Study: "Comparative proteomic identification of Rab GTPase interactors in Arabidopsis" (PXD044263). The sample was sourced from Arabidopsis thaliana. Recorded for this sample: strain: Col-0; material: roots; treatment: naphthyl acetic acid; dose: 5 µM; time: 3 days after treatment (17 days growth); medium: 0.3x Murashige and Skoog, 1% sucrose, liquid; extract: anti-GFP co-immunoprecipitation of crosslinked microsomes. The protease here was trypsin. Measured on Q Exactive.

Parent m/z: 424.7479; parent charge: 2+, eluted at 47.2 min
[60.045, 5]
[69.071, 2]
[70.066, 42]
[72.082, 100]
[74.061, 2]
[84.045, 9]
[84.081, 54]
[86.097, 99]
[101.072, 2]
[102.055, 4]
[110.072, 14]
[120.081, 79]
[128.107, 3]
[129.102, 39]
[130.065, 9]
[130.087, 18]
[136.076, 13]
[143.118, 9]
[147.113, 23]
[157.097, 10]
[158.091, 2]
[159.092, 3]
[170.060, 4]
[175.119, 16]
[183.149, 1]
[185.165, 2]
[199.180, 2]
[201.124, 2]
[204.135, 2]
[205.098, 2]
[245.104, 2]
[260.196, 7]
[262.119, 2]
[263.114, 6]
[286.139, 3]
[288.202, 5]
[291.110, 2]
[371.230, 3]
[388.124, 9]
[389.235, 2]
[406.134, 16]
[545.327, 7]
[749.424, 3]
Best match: VGFGVELK
How sure: secure
Share of listed intensity explained: 73%; Bonds covered: 6 of 7; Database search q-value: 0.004; Observed mass: 847.481 Da; Order taken from the database: G4-V5
Labelled peaks:
m/z 72.082: Imm-V
m/z 84.045: Imm-E-H2O
m/z 84.081: Imm-K-NH3
m/z 86.097: Imm-L/I
m/z 102.055: Imm-E
m/z 120.081: Imm-F
m/z 129.102: a2
m/z 130.087: y1-NH3
m/z 147.113: y1
m/z 157.097: b2
m/z 205.098: GF internal
m/z 260.196: y2
m/z 262.119: GFG internal
m/z 286.139: GVE internal
m/z 371.230: y3-H2O
m/z 389.235: y3
m/z 545.327: y5
m/z 749.424: y7